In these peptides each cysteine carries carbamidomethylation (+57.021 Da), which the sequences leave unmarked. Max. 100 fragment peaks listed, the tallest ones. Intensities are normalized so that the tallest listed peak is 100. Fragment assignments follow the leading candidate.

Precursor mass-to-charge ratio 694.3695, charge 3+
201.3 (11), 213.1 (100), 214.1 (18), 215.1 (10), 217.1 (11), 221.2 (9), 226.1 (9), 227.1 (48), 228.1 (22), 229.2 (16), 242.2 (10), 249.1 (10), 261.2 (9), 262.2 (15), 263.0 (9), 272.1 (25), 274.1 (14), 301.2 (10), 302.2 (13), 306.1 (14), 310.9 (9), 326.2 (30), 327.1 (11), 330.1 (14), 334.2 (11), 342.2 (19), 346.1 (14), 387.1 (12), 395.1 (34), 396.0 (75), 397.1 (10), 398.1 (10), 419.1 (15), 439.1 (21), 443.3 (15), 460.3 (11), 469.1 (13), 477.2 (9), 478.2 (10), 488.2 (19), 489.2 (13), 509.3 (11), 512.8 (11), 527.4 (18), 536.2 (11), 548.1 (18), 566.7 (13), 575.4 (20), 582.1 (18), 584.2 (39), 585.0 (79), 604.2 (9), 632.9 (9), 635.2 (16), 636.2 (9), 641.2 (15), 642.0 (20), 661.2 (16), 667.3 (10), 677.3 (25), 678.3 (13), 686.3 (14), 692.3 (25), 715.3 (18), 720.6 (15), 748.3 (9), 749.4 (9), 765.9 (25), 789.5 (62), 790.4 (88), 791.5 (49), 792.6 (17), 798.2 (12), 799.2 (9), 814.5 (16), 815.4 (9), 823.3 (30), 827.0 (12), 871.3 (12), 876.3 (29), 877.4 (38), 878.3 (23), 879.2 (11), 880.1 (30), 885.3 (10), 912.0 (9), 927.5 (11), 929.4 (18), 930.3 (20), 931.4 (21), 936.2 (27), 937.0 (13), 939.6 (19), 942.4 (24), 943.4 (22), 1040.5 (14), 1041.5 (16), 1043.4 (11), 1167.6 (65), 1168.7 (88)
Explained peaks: 227.1 (b2+), 274.1 (y2+), 326.2 (b3+), 395.1 (y7++), 789.5 (y7+), 929.4 (b9+)
Proposed peptide: ILVNGESTDLYSPGFTLVR
Chance of being right: 90%
Precursor mass error: +1.2 ppm
Intensity explained: 10%
Backbone bonds with an ion: 5 of 18
Species: Bacillus subtilis
Neutral mass: 2080.087 Da
Order not fixed by the main ion series: N4-D9, L10-S12, P13-L17, V18-R19

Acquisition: The sample under study is from Bacillus subtilis subsp. subtilis NCIB 3610 = ATCC 6051 = DSM 10. Experimental condition: strain: NCIB 3610; material: pellicle biofilm cells; time: 28 h. Digestion: trypsin. These are HCD spectra. Fragments were measured at unit resolution, so match them within 0.5 m/z.